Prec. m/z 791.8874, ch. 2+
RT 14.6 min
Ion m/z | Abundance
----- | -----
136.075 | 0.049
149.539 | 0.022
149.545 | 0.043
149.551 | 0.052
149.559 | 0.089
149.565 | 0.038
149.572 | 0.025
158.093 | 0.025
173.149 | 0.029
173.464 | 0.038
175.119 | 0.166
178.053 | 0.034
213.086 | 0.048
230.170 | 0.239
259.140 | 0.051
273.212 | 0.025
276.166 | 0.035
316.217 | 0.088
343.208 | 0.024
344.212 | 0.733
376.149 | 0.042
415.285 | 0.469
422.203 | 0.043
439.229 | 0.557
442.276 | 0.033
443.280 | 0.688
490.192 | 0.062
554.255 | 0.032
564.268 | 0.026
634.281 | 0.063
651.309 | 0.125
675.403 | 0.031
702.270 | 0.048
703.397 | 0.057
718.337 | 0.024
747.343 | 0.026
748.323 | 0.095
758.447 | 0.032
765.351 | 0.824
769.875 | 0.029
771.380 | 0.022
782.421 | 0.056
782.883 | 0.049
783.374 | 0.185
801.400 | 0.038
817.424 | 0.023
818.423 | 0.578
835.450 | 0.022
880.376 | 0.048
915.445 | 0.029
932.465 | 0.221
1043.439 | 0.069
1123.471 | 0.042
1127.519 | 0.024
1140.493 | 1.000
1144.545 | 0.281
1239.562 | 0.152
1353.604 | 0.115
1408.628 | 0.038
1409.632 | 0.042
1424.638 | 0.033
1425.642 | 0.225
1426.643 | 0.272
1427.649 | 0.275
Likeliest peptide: [TMT6plex]-NVPYDNPDYTR
Probability: 99%
Calculated mass: 1581.7626 Da | Precursor error: -1.5 ppm | Bond coverage: 10 of 10 | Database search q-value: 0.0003 | Taxon: Chaetomium thermophilum
Ion assignments:
136.075 immonium Y
158.093 y1-NH3
175.119 y1
213.086 int(PD)
230.170 intact tag
259.140 y2-NH3
276.166 y2
316.217 a1
344.212 b1
376.149 int(PYD)
415.285 a2
422.203 y3-NH3
439.229 y3
443.280 b2
490.192 int(PYDN)
554.255 y4
634.281 y5-NH3
651.309 y5
675.403 a4
702.270 int(PYDNPD)
703.397 b4
747.343 y6-H2O
748.323 y6-NH3
765.351 y6
782.883 parent-H2O^2+
783.374 parent-NH3^2+
801.400 b5-NH3
818.423 b5
880.376 y7
915.445 b6-NH3
932.465 b6
1043.439 y8
1123.471 y9-NH3
1127.519 b8-NH3
1140.493 y9
1144.545 b8
1239.562 y10

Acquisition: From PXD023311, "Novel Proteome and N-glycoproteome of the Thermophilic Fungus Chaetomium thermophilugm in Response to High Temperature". Organism(s): Thermochaetoides thermophila. Recorded for this sample: strain: CGMCC 3.17990; material: mycelium; medium: CCM medium; time: 3 days growth; temperature: 30, 50 and 55 °C mixed in one TMT set; fraction: 8. Protease: trypsin. Spectra from Q Exactive Plus, fragmentation method HCD.